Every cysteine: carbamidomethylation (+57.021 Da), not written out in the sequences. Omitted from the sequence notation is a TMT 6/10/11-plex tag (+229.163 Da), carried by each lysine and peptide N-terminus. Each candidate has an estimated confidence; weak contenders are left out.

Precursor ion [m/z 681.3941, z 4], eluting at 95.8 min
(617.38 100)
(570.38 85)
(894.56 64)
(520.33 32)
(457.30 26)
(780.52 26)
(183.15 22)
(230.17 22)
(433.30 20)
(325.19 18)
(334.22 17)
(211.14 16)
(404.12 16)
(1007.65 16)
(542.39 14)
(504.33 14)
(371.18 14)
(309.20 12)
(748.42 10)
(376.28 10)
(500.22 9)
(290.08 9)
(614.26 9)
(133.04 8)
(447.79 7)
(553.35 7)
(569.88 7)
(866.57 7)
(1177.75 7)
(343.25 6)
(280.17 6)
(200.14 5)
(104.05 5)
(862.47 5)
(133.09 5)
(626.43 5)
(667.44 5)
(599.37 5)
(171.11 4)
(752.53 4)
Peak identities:
y1 +K 376.28
y2 +G 433.30
y3 +S 520.33
y4 +P 617.38
y4^2 309.20
y5 +M 748.42
y6 +N 862.47
b1 +L 343.25
b2 +N 457.30
b3 +L 570.38
b4 +P 667.44
b5 +I 780.52
b6 +N 894.56
b7 +I 1007.65
b9 +IG 1177.75
y4-H2O 599.37
a3 542.39
a5 752.53
a6 866.57
int(IG) 171.11
int(LP-CO) 183.15
int(LP) 211.14
int(CE) 290.08
int(NLP) 325.19
int(PLC) 371.18
int(CEN) 404.12
int(PLCE) 500.22
int(PLCEN) 614.26
Imm-M 104.05
Imm-C(cam) 133.04
whole tag 230.17
Possible identities:
* LNLPINIIGLAPLCENMPSGK | 99%
Modifications: only the fixed ones; Chemical formula: C116[13C]8H210N28[15N]2O33S2; Calculated mass: 2721.5327 Da; Mass error: +5.4 ppm; Share of listed intensity explained: 89%; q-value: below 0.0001; Protein's organism: Mus musculus; Neutral mass: 2721.547 Da; Stretches of unproven order: I8-G9, L10-E15

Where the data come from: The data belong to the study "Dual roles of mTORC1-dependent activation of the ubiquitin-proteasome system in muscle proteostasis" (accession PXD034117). organism=Mus musculus. The sample: material: skeletal muscle. The digestion used trypsin. Acquisition was done on Q Exactive HF.